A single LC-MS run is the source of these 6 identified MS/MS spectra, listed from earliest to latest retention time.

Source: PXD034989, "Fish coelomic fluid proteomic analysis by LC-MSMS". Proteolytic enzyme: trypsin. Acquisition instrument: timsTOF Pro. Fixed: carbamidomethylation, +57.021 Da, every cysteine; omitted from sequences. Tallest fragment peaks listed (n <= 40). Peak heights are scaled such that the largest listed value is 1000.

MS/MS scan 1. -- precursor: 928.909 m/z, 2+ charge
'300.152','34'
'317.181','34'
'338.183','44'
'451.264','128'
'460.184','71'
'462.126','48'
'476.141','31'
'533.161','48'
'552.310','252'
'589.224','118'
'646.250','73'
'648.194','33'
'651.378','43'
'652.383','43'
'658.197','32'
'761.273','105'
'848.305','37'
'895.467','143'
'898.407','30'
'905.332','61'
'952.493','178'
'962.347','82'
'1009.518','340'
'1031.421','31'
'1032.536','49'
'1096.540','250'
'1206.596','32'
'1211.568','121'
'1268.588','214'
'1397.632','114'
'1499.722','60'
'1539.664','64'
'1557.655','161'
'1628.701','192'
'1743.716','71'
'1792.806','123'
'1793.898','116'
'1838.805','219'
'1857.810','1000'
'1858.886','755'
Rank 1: IDACEGDSGGPM(ox)VTLYR (confidence 0.99)
Chemical formula: C76H121N21O29S2 | Source protein: Vitamin K-dependent protein C (proca, A0A8D0DA36)
Ions assigned: b3 = 300.152 | y2 = 338.183 | y3 = 451.264 | b4 = 460.184 | CEGD internal = 462.126 | DACE internal = 476.141 | y4 = 552.310 | b5 = 589.224 | b6 = 646.250 | y5 = 651.378 | b7 = 761.273 | b8 = 848.305 | y7 = 895.467 | b9 = 905.332 | y8 = 952.493 | b10 = 962.347 | y9 = 1009.518 | y10-CH4SO = 1032.536 | y10 = 1096.540 | y11 = 1211.568 | y12 = 1268.588 | y13 = 1397.632 | y14-H2O = 1539.664 | y14 = 1557.655 | y15 = 1628.701 | y16 = 1743.716

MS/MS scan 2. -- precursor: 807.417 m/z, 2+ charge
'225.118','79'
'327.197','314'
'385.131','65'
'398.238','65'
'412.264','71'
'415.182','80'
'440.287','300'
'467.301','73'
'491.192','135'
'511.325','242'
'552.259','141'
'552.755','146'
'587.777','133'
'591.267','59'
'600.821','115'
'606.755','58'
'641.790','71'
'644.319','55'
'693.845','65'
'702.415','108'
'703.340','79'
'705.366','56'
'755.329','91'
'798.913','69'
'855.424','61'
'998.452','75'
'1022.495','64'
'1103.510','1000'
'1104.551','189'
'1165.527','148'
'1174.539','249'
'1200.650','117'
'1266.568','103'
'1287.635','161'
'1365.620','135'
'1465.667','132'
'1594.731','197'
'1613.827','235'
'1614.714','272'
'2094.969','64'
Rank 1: NLVLAPGEDGVLTCR (confidence 0.90)
Chemical formula: C68H116N20O23S | Source protein: Neuronal cell adhesion molecule-like (LOC116038769, A0A8D0D970)
Ions assigned: b3 = 327.197 | b4 = 440.287 | b5 = 511.325 | y10^2 = 552.259 | y11^2 = 587.777 | y12^2 = 644.319 | y13^2 = 693.845 | y6 = 705.366 | parent-NH3^2 = 798.913 | y10 = 1103.510 | y11 = 1174.539 | y12 = 1287.635 | parent = 1613.827

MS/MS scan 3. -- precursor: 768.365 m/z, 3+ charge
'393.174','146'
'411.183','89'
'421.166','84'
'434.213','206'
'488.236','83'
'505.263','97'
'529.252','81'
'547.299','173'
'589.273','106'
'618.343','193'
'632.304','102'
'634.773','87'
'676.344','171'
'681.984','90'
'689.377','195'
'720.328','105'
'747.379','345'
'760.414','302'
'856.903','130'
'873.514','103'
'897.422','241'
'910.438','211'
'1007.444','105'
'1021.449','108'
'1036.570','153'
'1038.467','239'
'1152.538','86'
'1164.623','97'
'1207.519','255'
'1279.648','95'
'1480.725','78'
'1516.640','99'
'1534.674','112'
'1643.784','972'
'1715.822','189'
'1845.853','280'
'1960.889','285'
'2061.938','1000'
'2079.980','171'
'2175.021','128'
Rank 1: GAITDMAYSNDGAYLAAIDDKK (confidence 0.99)
Chemical formula: C99H155N25O36S | Source protein: WD repeat domain 1 (wdr1, A0A8C9YCL2)
Ions assigned: y4-NH3 = 488.236 | y4 = 505.263 | b6 = 589.273 | y5 = 618.343 | y6 = 689.377 | y7 = 760.414 | y8 = 873.514 | y9 = 1036.570 | y11 = 1164.623 | y12 = 1279.648 | y14 = 1480.725 | y15 = 1643.784 | y17 = 1845.853 | y18 = 1960.889 | y19 = 2061.938 | y20 = 2175.021
Likely co-fragmented peptide: VETYRNEEEGWYAELGAMR, 3+, precursor 768.35. Ions: y5 = 547.299 | y6 = 676.344 | y7 = 747.379 | y8 = 910.438 | b8 = 1021.449 | b10 = 1207.519

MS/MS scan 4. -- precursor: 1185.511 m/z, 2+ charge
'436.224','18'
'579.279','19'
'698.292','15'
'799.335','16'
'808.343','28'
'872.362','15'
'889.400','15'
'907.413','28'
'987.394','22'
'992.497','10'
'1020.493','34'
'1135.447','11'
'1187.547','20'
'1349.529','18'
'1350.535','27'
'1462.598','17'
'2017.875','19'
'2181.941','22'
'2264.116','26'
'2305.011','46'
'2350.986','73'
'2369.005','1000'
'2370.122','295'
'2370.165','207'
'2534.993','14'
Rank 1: TSYNLNDVLSEM(ox)GMTDM(ox)FGGR (confidence 0.85)
Chemical formula: C97H152N26O37S3 | Source protein: Thyroxine-binding globulin (LOC116057271, A0A8D0AQL3)
Ions assigned: y4 = 436.224 | b5 = 579.279 | y6 = 698.292 | y7 = 799.335 | b7 = 808.343 | b8-H2O = 889.400 | b8 = 907.413 | y9 = 987.394 | a9 = 992.497 | b9 = 1020.493 | y12 = 1350.535 | y19 = 2181.941

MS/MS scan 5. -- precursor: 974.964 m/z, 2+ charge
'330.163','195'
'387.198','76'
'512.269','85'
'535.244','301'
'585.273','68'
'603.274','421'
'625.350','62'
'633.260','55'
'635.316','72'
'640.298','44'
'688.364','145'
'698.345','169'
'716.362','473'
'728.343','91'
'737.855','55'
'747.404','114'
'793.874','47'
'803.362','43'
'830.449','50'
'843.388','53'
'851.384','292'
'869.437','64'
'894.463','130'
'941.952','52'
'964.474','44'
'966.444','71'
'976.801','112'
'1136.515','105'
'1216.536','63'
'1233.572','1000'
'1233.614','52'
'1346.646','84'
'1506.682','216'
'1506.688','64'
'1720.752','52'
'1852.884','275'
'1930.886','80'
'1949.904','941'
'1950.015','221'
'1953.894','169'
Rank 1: TDLICLPDGLPDYNNTK (confidence 0.90)
Chemical formula: C84H133N21O30S | Source protein: Transglutaminase-like domain-containing protein (LOC116057795, A0A8C9YM72)
Ions assigned: b3 = 330.163 | b5-H2O = 585.273 | b5 = 603.274 | a6 = 688.364 | b6-H2O = 698.345 | b6 = 716.362 | y7 = 851.384 | y8 = 964.474 | parent-NH3^2 = 966.444 | y10 = 1136.515 | y11-NH3 = 1216.536 | y11 = 1233.572 | y12 = 1346.646 | y13 = 1506.688

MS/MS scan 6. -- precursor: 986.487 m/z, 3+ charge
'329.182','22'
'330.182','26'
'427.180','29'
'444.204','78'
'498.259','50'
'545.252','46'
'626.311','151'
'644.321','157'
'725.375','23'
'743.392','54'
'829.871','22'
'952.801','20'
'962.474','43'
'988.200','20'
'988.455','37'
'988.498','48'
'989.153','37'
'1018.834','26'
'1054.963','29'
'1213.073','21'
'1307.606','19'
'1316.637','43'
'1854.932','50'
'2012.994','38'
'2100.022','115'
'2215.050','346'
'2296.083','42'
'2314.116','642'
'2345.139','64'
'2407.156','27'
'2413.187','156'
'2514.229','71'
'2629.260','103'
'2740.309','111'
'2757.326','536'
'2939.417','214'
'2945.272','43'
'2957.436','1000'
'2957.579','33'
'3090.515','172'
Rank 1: TVQDTVVDSSANSISLVNEANKEFSFR (confidence 0.90)
Chemical formula: C126H201N35O47 | Source protein: Thyroxine-binding globulin (LOC116057271, A0A8D0DH66)
Ions assigned: b3 = 329.182 | b4-NH3 = 427.180 | b4 = 444.204 | b5 = 545.252 | b6-H2O = 626.311 | b6 = 644.321 | b7-H2O = 725.375 | b7 = 743.392 | y26^3 = 952.801 | y16 = 1854.932 | y18 = 2012.994 | y19 = 2100.022 | y20 = 2215.050 | y21 = 2314.116 | y22 = 2413.187 | y23 = 2514.229 | y24 = 2629.260 | y25-NH3 = 2740.309 | y25 = 2757.326 | parent = 2957.436